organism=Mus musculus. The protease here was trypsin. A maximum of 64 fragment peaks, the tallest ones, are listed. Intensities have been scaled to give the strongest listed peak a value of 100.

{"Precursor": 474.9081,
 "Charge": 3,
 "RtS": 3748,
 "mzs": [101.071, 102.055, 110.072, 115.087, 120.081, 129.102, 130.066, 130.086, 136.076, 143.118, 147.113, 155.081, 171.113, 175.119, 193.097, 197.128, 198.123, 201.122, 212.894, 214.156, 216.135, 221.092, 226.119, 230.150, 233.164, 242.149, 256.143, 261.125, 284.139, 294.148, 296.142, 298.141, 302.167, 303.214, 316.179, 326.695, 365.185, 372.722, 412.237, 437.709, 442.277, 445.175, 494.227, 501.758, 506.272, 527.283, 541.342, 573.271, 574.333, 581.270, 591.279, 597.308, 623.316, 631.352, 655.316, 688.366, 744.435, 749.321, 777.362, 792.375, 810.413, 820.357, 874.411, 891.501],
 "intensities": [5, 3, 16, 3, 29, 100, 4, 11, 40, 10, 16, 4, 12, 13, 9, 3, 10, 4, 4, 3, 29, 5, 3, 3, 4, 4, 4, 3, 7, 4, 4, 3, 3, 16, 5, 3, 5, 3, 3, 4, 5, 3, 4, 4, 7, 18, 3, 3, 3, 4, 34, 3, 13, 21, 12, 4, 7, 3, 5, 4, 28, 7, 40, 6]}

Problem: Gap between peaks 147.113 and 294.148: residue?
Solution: The difference is 147.035, which corresponds to methionine (M) with oxidation, residue mass 147.035.

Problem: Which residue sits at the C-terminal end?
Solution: Lysine [K].

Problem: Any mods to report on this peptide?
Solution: Yes. Reportable: oxidation on M11.

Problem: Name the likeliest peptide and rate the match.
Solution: LGYSKPWPEAM[Oxidation]K
Conf.: 99%
Alternatives: none found

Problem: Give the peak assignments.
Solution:
102.055 → imm E
129.102 → y1-H2O
130.086 → y1-NH3
136.076 → imm Y
143.118 → a2
147.113 → y1
171.113 → b2
230.150 → y2-CH4SO
294.148 → y2
296.142 → y5++
298.141 → PEA internal
365.185 → y3
412.237 → KPW internal
437.709 → y7++
445.175 → PEAM[Oxidation] internal
494.227 → y4
501.758 → y8++
527.283 → y5-CH4SO
573.271 → y5-H2O
581.270 → PWPEA internal
591.279 → y5
623.316 → y11-CH4SO++
655.316 → y11++
777.362 → y6
810.413 → y7-CH4SO
874.411 → y7
Likely interfering peptide: YKQIFLGGVDKR [z=3] - y1 175.119, y2 303.214, y5 574.333, y6 631.352, y7 744.435, y8 891.501